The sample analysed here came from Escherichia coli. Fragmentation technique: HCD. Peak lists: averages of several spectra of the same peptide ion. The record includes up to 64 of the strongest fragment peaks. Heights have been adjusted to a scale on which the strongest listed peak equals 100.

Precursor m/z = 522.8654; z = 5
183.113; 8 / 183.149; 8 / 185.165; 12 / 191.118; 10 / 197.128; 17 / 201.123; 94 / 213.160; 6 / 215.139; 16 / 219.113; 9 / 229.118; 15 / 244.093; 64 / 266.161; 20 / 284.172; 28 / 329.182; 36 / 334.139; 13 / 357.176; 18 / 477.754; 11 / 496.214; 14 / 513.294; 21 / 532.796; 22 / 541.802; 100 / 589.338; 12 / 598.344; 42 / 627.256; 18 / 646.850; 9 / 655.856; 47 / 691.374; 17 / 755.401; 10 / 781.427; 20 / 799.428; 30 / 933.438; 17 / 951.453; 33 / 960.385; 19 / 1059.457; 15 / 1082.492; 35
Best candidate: AGDIVGEHTAMFADIGERLEITHK (90%)
PTMs: none | Formula: C113H180N32O37S | Share of listed intensity explained: 82% | Protein's organism: Escherichia coli | Stretches of unproven order: A1-D3, V5-A10, E17-T22, H23-K24
Matched peaks:
183.113; 8 = ? / 183.149; 8 = ? / 185.165; 12 = int(IV-CO) / 191.118; 10 = int(FA-CO) / 197.128; 17 = int(IT-H2O) / 201.123; 94 = int(DI-CO) / 213.160; 6 = int(IV) / 215.139; 16 = int(IT) / 219.113; 9 = int(FA) / 229.118; 15 = int(DI) / 244.093; 64 = b3 / 266.161; 20 = y2-H2O / 284.172; 28 = y2 / 329.182; 36 = a4 / 334.139; 13 = int(FAD) / 357.176; 18 = b4 / 477.754; 11 = ? / 496.214; 14 = ? / 513.294; 21 = y8(2+) / 532.796; 22 = y9-H2O(2+) / 541.802; 100 = y9(2+) / 589.338; 12 = y10-H2O(2+) / 598.344; 42 = y10(2+) / 627.256; 18 = ? / 646.850; 9 = y11-H2O(2+) / 655.856; 47 = y11(2+) / 691.374; 17 = y12(2+) / 755.401; 10 = ? / 781.427; 20 = ? / 799.428; 30 = ? / 933.438; 17 = b10-H2O / 951.453; 33 = b10 / 960.385; 19 = ? / 1059.457; 15 = ? / 1082.492; 35 = b11